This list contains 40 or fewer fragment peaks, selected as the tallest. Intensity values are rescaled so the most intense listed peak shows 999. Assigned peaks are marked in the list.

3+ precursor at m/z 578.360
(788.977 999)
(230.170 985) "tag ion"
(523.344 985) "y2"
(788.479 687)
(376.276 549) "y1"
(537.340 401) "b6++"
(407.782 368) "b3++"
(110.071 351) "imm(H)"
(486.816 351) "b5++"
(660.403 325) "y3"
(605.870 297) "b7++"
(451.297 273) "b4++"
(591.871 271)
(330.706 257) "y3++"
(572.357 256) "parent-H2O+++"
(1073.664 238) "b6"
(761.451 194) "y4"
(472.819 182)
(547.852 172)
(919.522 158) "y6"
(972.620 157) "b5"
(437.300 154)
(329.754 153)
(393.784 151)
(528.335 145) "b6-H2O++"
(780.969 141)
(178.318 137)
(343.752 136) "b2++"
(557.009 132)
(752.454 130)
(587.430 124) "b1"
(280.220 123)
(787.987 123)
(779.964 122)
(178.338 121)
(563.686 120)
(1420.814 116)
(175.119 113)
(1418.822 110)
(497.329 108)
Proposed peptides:
1. [TMT6plex]-K[TMT6plex]VQSATHFK[TMT6plex]: 0.99
Modifications: a TMT 6/10/11-plex tag on the N-terminus, a TMT 6/10/11-plex tag on K1 and a TMT 6/10/11-plex tag on K9 | Chemical formula: C71[13C]12H136N17[15N]3O19 | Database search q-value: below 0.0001 | Measured neutral mass: 1732.058 Da | Stretches of unproven order: none

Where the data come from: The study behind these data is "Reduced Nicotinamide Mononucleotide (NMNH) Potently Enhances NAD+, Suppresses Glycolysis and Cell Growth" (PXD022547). organism=Homo sapiens. Conditions of this sample: material: cultured cells. Digested with trypsin. The mass spectrometer used was Orbitrap Fusion Lumos, with HCD as the fragmentation method.